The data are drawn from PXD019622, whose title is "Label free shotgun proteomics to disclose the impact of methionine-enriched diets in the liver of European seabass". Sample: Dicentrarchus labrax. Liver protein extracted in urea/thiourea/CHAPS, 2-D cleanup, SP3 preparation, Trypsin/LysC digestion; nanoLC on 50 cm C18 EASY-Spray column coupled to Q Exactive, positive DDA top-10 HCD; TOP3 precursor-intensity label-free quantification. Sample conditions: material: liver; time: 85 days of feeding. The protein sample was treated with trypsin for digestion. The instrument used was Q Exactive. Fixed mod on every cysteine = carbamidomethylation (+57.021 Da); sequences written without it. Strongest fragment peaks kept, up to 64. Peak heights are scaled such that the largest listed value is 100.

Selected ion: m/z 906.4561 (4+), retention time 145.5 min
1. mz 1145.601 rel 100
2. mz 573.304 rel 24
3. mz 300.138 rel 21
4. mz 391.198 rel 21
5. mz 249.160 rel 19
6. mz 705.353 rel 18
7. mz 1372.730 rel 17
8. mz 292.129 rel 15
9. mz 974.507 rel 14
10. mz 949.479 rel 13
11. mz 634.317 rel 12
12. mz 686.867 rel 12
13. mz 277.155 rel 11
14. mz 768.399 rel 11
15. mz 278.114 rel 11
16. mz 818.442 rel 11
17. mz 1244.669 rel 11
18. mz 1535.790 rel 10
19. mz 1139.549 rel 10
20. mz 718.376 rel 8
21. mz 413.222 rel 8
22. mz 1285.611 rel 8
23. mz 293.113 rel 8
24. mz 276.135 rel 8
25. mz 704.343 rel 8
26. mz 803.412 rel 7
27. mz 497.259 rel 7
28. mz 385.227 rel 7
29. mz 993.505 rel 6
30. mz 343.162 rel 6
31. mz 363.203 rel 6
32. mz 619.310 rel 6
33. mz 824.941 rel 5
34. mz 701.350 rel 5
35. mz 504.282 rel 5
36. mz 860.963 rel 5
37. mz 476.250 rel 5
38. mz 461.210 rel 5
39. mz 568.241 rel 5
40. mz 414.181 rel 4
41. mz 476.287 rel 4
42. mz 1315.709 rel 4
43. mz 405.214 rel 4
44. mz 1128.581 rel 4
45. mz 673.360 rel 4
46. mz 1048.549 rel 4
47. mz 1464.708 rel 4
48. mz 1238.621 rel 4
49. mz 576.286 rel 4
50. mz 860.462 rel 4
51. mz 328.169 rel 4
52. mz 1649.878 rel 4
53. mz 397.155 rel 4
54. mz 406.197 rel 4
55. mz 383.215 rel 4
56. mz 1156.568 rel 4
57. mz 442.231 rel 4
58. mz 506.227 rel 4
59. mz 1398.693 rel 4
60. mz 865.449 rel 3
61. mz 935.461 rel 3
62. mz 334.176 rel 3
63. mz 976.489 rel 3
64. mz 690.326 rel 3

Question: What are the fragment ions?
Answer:
249.160  a2
276.135  int. FQ
277.155  b2
278.114  int. YN
292.129  int. QY
293.113  int. YE
300.138  int. PMA
328.169  int. PVM
334.176  int. LYG
343.162  int. NLD
363.203  a3
383.215  y3
391.198  b3
405.214  int. ALYG
406.197  int. YEL
413.222  int. PMAL
414.181  int. NPMA
442.231  int. NLDV
476.287  a4
497.259  y4
504.282  b4
506.227  int. YNLD
568.241  int. FQYE
573.304  y10++
576.286  int. PMALY
619.310  b5
634.317  y5
686.867  y13++
701.350  b6-NH3
705.353  y6
718.376  b6
768.399  y14++
818.442  y7
824.941  y15++
860.462  y16++
860.963  y16++ M+1
865.449  b7
949.479  y8
974.507  y18++
993.505  b8
1048.549  y9
1128.581  y10-NH3
1139.549  b9-NH3
1145.601  y10
1156.568  b9
1244.669  y11
1285.611  b10
1315.709  y12
1372.730  y13
1398.693  b11
1535.790  y14

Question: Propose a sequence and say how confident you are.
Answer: LYNLDVFQYELYNPMALYGAVPVMLAHNAHR [99%]

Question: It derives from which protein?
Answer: Neutral alpha-glucosidase AB (ganabb, A0A8P4GE01), residues 294 to 324.